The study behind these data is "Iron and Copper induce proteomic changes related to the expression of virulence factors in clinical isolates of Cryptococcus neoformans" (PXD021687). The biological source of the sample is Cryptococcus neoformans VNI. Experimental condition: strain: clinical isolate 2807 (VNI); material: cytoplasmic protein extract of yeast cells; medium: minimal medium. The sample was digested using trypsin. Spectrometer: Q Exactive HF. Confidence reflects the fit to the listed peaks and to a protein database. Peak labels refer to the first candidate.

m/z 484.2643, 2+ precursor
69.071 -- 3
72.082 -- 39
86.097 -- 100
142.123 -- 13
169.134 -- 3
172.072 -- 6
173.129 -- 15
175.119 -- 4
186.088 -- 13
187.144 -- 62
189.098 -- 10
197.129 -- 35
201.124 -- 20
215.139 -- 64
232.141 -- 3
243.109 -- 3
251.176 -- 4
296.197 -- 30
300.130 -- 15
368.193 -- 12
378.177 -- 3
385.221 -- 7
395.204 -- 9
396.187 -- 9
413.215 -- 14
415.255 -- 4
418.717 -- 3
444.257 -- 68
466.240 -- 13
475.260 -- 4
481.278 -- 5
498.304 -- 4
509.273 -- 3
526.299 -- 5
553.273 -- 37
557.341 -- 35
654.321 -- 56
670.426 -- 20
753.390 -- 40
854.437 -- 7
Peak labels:
m/z 175.119: y1
m/z 232.141: y2
m/z 395.204: y3
m/z 466.240: y4
m/z 553.273: y5
m/z 654.321: y6
m/z 753.390: y7
m/z 854.437: y8
m/z 215.139: b2
m/z 415.255: b4
m/z 378.177: y3-17
m/z 368.193: y7-18^2
m/z 418.717: y8-18^2
m/z 197.129: b2-18
m/z 296.197: b3-18
m/z 187.144: a2
m/z 475.260: precursor-18^2
m/z 173.129: internal TV-28
m/z 201.124: internal TV
m/z 72.082: imm. V
m/z 86.097: imm. L/I
Putative IDs:
1) ITVTSAYGR 99%
Explained intensity: 70%; Bond coverage: 8 of 8; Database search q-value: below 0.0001; Species: Cryptococcus neoformans; Measured neutral mass: 966.514 Da; Order not shown by the fragments: none